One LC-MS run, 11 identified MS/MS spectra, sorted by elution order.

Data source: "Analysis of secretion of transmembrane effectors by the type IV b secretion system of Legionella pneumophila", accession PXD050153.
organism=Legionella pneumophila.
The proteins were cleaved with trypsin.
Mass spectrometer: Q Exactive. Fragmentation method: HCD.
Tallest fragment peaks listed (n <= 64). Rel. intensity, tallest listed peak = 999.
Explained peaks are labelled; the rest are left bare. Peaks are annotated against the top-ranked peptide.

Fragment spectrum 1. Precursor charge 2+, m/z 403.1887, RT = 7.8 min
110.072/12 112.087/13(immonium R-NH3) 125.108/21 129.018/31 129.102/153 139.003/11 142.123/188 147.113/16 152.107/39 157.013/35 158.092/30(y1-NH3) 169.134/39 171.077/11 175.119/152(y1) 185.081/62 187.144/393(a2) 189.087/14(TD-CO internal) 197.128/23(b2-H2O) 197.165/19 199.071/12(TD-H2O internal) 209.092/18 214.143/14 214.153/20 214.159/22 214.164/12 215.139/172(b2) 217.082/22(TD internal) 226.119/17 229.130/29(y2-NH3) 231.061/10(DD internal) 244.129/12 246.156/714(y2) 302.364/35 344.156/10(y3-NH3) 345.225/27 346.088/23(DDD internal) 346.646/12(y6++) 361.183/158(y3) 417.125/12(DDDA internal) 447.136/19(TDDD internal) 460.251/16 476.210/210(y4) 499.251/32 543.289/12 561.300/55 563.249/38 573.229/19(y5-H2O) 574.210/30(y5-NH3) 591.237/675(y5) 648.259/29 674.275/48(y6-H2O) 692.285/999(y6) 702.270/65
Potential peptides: {"ITDDDAR": "99%"}
Modifications: none; Share of listed intensity explained: 78%; Bonds covered: 6 of 6; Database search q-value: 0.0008; Observed mass: 804.363 Da

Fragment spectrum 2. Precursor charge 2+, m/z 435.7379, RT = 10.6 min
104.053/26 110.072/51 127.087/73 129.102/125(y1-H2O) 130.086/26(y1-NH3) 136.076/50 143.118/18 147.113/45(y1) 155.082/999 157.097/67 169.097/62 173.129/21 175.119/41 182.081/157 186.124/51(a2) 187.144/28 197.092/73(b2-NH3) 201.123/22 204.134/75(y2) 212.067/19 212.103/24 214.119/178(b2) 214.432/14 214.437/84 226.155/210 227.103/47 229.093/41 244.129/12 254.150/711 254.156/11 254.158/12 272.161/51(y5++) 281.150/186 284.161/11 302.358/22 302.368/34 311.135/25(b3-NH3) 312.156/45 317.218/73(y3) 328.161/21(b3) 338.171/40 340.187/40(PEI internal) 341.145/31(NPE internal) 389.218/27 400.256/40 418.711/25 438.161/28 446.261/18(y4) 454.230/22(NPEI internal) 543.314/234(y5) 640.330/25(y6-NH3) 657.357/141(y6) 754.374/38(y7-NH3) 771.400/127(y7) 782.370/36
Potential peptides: {"VNNPEIGK": "99%"}
Modifications: none; Share of listed intensity explained: 30%; Bonds covered: 7 of 7; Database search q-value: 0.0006; Observed mass: 869.461 Da

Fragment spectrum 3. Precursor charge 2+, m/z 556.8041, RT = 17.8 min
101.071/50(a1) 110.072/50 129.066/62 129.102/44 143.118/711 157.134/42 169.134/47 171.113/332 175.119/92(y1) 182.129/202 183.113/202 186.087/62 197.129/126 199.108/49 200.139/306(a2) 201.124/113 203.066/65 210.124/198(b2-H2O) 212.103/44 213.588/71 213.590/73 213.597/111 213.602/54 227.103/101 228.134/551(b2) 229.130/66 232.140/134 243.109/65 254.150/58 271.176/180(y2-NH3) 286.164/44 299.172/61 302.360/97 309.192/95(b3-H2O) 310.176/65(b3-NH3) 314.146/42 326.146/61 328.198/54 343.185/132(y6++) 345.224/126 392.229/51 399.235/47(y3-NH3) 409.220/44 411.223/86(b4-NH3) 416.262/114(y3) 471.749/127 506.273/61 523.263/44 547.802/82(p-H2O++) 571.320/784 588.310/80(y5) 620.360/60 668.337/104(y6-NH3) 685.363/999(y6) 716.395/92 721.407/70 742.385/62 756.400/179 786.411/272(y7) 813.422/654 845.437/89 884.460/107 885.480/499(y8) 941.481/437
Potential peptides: {"QVVTPGDQLR": "90%"}
Modifications: none; Share of listed intensity explained: 39%; Bonds covered: 6 of 9; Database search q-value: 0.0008; Observed mass: 1111.594 Da

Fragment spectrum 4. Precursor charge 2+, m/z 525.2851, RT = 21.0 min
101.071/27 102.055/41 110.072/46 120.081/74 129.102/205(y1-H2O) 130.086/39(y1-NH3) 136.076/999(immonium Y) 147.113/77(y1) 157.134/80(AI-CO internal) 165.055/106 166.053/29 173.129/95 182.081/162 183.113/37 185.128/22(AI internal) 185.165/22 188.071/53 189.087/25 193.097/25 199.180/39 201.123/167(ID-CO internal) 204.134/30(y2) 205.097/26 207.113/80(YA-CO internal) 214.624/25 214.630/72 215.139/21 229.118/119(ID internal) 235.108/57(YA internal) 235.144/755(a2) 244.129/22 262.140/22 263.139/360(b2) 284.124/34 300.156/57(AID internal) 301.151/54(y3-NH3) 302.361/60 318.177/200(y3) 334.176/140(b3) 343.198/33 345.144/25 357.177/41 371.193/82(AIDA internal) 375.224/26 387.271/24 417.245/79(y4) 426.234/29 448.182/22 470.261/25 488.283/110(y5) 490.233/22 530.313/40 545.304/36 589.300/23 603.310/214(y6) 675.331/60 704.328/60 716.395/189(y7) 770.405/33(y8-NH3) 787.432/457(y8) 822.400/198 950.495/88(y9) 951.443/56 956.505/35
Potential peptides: {"VYAIDAVNGK": "99%"}
Modifications: none; Share of listed intensity explained: 72%; Bonds covered: 9 of 9; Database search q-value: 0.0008; Observed mass: 1048.556 Da

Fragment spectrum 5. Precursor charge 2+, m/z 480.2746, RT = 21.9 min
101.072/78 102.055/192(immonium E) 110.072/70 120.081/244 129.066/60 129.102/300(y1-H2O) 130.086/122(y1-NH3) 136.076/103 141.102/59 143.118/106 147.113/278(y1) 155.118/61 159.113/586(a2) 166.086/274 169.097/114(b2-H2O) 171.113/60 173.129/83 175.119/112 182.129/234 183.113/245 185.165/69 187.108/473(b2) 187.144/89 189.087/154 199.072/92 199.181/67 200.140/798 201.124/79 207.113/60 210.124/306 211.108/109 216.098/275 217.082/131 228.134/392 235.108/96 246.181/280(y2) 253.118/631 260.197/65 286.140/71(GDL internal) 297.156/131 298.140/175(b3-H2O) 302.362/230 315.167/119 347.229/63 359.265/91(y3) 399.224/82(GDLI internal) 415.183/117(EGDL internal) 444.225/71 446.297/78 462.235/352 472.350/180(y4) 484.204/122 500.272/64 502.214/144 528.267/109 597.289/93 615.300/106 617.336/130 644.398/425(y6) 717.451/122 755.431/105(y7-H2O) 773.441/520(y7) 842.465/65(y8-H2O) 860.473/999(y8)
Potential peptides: {"VSEGDLIVK": "99%"}
Modifications: none; Share of listed intensity explained: 42%; Bonds covered: 7 of 8; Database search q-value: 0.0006; Observed mass: 958.535 Da

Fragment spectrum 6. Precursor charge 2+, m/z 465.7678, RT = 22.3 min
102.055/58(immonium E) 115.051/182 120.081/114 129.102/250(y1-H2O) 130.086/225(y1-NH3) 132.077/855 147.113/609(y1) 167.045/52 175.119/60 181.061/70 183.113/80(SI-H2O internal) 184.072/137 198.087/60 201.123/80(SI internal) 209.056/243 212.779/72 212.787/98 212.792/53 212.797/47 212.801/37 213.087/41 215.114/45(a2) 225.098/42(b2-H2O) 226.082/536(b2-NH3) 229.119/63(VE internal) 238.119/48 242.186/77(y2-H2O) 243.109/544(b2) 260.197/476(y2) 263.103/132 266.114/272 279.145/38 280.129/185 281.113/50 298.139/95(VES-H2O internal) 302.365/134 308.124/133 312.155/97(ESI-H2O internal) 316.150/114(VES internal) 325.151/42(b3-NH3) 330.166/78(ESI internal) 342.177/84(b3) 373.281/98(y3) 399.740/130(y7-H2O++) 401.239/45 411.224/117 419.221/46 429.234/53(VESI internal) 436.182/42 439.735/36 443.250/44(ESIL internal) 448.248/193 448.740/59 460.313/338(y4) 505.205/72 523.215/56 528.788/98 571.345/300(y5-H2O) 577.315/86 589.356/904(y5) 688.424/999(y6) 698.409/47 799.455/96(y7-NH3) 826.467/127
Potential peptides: {"NQVESILK": "99%"}
Modifications: none; Share of listed intensity explained: 61%; Bonds covered: 6 of 7; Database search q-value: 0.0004; Observed mass: 929.521 Da

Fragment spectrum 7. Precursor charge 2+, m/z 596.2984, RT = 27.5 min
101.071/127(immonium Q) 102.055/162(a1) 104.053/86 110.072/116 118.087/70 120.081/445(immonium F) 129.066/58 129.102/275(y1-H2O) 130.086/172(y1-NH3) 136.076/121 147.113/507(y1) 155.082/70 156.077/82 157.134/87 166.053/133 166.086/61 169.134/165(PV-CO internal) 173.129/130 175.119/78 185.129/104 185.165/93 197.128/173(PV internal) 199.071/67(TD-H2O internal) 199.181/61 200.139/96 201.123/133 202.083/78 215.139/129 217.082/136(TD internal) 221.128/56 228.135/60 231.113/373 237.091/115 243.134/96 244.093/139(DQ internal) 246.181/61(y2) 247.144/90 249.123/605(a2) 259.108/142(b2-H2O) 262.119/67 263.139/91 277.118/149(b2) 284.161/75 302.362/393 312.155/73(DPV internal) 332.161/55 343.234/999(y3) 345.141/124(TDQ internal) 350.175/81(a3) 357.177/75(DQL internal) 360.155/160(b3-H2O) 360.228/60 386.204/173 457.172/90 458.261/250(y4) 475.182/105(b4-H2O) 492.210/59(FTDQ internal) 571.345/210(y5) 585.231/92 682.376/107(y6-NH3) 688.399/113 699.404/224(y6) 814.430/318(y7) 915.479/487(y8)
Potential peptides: {"EFTDQLDPVK": "99%"}
Modifications: none; Share of listed intensity explained: 64%; Bonds covered: 8 of 9; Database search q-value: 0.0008; Observed mass: 1190.582 Da

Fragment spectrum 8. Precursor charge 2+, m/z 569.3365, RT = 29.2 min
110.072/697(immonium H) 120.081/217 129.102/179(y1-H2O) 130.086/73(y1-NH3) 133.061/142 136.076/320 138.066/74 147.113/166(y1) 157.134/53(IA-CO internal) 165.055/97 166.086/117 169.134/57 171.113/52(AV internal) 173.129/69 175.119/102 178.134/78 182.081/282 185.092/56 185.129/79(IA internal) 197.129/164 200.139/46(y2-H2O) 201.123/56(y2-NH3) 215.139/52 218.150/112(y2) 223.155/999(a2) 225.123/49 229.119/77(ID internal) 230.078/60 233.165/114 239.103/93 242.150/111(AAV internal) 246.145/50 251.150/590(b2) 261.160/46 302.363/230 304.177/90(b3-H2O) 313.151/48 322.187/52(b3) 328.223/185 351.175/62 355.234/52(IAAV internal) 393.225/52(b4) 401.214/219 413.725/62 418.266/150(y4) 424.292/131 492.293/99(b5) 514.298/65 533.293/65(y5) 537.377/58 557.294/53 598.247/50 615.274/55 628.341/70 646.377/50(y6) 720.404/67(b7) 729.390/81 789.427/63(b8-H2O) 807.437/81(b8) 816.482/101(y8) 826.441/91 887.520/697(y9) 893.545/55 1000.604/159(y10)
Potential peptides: {"HIAAVIDSLAK": "99%"}
Modifications: none; Share of listed intensity explained: 57%; Bonds covered: 10 of 10; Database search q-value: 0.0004; Observed mass: 1136.658 Da

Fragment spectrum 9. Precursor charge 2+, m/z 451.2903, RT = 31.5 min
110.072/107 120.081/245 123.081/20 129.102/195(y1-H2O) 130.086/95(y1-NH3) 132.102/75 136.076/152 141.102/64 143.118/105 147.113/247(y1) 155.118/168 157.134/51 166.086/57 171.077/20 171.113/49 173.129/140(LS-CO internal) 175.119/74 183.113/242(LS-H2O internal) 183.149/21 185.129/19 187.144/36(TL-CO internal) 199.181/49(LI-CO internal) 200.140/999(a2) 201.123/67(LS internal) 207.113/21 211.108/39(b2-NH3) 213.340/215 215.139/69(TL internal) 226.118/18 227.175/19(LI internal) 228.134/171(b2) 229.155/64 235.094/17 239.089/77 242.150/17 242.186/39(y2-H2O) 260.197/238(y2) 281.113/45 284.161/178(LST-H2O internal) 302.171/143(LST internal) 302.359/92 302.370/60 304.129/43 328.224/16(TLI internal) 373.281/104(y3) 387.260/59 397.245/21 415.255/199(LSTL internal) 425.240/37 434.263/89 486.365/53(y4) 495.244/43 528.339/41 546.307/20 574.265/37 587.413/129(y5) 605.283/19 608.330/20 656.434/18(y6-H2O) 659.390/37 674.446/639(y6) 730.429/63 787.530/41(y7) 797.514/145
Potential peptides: {"NLSTLIIK": "99%"}
Modifications: none; Share of listed intensity explained: 62%; Bonds covered: 7 of 7; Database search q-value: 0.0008; Observed mass: 900.566 Da

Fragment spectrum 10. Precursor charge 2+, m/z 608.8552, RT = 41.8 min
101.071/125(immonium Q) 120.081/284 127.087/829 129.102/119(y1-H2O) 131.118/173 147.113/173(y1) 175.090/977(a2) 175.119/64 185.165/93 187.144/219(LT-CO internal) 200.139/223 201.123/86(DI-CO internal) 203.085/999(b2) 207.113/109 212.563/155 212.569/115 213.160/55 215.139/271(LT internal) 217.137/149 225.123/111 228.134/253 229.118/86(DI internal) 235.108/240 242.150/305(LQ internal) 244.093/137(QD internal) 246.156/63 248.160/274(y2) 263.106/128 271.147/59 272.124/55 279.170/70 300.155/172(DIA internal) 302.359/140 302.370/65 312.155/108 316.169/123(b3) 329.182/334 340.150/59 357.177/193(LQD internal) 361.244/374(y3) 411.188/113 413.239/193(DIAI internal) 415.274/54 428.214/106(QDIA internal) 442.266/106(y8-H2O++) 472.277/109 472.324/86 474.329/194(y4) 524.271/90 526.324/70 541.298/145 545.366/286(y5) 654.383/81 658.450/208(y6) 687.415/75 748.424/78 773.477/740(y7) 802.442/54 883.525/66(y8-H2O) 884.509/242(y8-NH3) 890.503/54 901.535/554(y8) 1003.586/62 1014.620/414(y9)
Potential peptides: {"AMLQDIAILTK": "99%"}
Modifications: none; Share of listed intensity explained: 61%; Bonds covered: 9 of 10; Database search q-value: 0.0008; Observed mass: 1215.696 Da

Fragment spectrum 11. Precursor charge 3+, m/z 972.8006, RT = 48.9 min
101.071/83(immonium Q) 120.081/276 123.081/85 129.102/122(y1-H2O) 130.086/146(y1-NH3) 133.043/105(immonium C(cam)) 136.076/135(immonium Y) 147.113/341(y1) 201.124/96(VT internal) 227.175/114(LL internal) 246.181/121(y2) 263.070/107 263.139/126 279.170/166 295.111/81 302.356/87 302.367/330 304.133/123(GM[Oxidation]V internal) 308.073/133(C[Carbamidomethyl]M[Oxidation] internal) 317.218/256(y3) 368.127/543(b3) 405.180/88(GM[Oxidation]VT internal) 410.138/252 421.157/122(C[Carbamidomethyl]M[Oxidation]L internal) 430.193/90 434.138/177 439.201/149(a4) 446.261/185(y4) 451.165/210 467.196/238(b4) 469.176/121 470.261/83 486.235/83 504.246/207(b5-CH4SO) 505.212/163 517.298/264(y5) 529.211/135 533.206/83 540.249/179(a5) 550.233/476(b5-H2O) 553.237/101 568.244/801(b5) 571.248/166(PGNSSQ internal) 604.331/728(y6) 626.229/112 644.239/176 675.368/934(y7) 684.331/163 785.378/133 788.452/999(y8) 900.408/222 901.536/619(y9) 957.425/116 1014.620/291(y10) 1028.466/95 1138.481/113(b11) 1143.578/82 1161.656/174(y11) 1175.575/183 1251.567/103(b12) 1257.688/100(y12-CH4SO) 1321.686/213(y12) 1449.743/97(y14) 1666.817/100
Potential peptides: {"YGM[Oxidation]VTPGNSSQITDGAC[Carbamidomethyl]M[Oxidation]LLLASAEAVK": "99%"}
Modifications: oxidation on M3, carbamidomethylation on C17 and oxidation on M18; Share of listed intensity explained: 70%; Bonds covered: 18 of 27; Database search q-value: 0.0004; Observed mass: 2915.380 Da